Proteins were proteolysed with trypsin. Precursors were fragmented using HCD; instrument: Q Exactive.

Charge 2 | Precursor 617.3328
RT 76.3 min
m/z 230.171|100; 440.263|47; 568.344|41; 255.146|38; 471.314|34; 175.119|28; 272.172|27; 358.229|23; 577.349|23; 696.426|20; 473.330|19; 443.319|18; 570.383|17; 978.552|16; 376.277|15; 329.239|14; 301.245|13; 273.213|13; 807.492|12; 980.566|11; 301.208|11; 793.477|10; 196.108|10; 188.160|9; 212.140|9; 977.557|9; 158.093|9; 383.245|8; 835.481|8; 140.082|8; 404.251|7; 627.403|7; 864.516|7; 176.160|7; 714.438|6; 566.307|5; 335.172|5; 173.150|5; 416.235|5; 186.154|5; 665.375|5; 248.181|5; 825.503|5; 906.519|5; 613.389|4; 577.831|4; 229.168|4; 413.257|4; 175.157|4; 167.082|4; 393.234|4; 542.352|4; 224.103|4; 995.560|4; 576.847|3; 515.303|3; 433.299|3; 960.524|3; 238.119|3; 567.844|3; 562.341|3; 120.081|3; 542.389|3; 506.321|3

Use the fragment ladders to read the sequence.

The precursor sits at m/z 617.3328 with charge 2+, so the neutral mass is 1232.651 Da.

The y-ion series, read from the C-terminus, with a start of 19.018 (water plus a proton):
y1 175.119: +156.101 = R
y2 272.172: +97.053 = P
y4 440.263: +168.091 = perhaps A + P (order unknown)
Step from the final y ion to the whole peptide (MH+): 793.40 = an unresolved gap

Reading from the N-terminal end, the b series starts at a proton (1.007):
b1 301.208: +300.201 = A with the terminal +229.16
b2 358.229: +57.021 = G
b3 471.314: +113.085 = L/I
b4 570.383: +99.069 = V
b5 627.403: +57.020 = G

The complement of y 440.263 lies 167.00 from b 627.403: S(+79.97)

These steps get as far as [TMT6plex]-AGLVGS[Phospho](168.091 Da)PR, leaving the gaps open. Each L may be isoleucine.

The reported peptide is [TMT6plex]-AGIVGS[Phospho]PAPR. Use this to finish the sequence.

- PA: calculated 168.090, observed 168.091
Whole peptide: calculated 1232.648 Da, measured 1232.651.

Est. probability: 99%
Assignments:
175.119 → y1
272.172 → y2
440.263 → y4
301.208 → b1
358.229 → b2
471.314 → b3
570.383 → b4
627.403 → b5
158.093 → y1-NH3
255.146 → y2-NH3
566.307 → y6-H3PO4
665.375 → y7-H3PO4
835.481 → y9-H3PO4
696.426 → b6-H3PO4
793.477 → b7-H3PO4
864.516 → b8-H3PO4
273.213 → a1
443.319 → a3
542.389 → a4
568.344 → parent-H3PO4^2
230.171 → intact tag